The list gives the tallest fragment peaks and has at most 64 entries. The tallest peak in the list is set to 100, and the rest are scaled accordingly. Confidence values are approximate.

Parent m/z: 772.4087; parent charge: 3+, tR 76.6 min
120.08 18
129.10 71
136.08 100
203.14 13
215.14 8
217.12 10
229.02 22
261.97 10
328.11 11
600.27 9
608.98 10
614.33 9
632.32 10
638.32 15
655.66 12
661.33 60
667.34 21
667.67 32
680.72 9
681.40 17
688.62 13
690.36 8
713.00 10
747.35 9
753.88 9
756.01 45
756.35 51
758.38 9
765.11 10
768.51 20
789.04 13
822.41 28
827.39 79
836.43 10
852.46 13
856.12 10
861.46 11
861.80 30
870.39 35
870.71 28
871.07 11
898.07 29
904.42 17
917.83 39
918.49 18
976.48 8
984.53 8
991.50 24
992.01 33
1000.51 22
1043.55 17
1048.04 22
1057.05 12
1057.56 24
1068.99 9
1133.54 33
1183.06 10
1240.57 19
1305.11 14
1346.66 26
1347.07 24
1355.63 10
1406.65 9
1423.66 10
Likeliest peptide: KDGNVLLHEMQIQHPTASLIA
Posterior probability: 60%
Fragment assignments: 203.14 -> y2 | 753.88 -> b13²⁺ | 822.41 -> b14²⁺ | 1000.51 -> b18²⁺ | 1057.05 -> b19²⁺ | 836.43 -> y15-NH3²⁺ | 991.50 -> b18-H2O²⁺ | 992.01 -> b18-NH3²⁺ | 1048.04 -> b19-H2O²⁺ | 1057.56 -> b19²⁺ M+1

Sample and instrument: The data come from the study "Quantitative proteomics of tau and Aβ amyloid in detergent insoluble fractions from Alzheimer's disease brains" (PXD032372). The sample material stems from Homo sapiens. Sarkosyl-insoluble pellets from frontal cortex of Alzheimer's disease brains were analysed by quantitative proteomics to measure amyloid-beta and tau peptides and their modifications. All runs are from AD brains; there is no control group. Proteins were subjected to digestion with Lys-N. Acquisition: HCD on Orbitrap Eclipse.